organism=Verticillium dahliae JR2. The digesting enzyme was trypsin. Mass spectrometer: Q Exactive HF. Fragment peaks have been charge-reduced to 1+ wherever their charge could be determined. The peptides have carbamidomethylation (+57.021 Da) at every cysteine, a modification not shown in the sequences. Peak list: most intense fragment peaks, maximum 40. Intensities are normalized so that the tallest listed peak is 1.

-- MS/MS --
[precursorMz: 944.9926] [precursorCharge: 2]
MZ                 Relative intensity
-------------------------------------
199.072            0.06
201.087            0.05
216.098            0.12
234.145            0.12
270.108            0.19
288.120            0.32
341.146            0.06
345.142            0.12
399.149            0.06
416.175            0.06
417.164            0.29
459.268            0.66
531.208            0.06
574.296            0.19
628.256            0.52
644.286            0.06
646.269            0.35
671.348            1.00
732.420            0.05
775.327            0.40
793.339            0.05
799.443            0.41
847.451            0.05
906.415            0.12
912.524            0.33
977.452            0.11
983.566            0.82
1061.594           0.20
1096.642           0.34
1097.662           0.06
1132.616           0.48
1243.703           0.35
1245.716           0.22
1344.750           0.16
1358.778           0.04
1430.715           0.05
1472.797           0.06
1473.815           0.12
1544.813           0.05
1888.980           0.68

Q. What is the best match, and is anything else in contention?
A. TNEADLLATIDKEGALSK, 99%

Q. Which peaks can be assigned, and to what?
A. 234.15 [y2] | 732.42 [y7] | 847.45 [y8] | 1061.59 [y10] | 1132.62 [y11] | 1245.72 [y12] | 1358.78 [y13] | 1473.82 [y14] | 216.10 [b2] | 345.14 [b3] | 416.18 [b4] | 531.21 [b5] | 644.29 [b6] | 199.07 [b2-NH3] | 399.15 [b4-NH3] | 1888.98 [parent]

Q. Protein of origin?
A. ATP synthase subunit alpha (BJF96_g10129, A0A2J8E1K6), residues 517 to 534.

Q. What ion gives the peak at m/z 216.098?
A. m/z 216.098, ion b2, the first 2 residues (TN), charge 1+.

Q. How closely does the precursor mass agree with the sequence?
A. Expected m/z 944.9967; deviation -4.4 ppm.